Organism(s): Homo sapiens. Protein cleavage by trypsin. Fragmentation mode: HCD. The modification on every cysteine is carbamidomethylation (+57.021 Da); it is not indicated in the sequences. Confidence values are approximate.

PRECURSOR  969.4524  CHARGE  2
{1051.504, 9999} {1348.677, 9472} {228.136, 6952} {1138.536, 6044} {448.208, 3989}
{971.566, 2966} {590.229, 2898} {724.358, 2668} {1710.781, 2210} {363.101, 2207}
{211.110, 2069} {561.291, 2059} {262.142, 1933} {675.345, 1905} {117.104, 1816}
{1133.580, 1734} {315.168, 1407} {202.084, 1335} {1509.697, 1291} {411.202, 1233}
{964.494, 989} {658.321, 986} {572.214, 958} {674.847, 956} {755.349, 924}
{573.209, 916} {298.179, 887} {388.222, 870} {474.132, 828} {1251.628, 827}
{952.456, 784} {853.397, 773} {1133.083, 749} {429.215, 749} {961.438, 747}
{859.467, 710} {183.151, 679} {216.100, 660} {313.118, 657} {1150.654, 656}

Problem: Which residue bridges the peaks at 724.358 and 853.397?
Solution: The match is glutamate (E): gap 129.039, residue mass 129.043.

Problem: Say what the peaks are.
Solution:
m/z 262.142: y2 +DK
m/z 448.208: y4 +GE
m/z 561.291: y5 +L
m/z 724.358: y6 +Y
m/z 853.397: y7 +E
m/z 1051.504: y9 +PT
m/z 1138.536: y10 +S
m/z 1251.628: y11 +L
m/z 1348.677: y12 +P
m/z 674.847: y12(2+)
m/z 1710.781: y15 +SN[+0.9840]C
m/z 228.136: b2 +VQ
m/z 315.168: b3 +S
m/z 590.229: b5 +N[+0.9840]C
m/z 211.110: b2-NH3
m/z 572.214: b5-H2O
m/z 216.100: internal QS
m/z 298.179: internal PLS
m/z 363.101: internal SN[+0.9840]C

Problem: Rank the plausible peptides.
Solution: VQSN[+0.9840]CPLSPTEYLGEDK
Estimated probability: 0.99
Also possible: -